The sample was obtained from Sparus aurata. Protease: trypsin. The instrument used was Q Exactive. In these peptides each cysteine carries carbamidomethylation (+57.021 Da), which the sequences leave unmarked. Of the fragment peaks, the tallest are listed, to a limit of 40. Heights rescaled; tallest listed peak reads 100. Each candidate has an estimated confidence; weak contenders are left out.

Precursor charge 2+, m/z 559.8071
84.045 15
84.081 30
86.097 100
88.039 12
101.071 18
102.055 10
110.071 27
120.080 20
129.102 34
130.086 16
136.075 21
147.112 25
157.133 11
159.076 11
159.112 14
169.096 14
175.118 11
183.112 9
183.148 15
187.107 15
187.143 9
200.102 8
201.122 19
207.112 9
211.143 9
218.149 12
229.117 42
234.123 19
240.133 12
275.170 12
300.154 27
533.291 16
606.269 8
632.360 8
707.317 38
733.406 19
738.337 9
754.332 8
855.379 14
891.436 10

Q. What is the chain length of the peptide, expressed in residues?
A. Number of residues: 11.

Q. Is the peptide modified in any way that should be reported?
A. The answer is no.

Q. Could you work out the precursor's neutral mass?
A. The calculation (m/z − 1.00728) × 2 returns 1117.600 Da.

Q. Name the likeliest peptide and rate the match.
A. VSAQTVSIDAK
Confidence in the match: confident

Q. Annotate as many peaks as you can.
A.
147.112  y1
218.149  y2
533.291  y5
632.360  y6
733.406  y7
187.107  b2
129.102  y1-H2O
130.086  y1-NH3
201.122  y2-NH3
169.096  b2-H2O
240.133  b3-H2O
159.112  a2
84.045  immonium Q-NH3
84.081  immonium K-NH3
86.097  immonium L/I
88.039  immonium D
101.071  immonium Q
Apparently also in the isolation window: LDAITTDDAGK (2+, m/z 560.28): b2 229.117, y3 275.170, b3 300.154, y6 606.269, y7 707.317, y9 891.436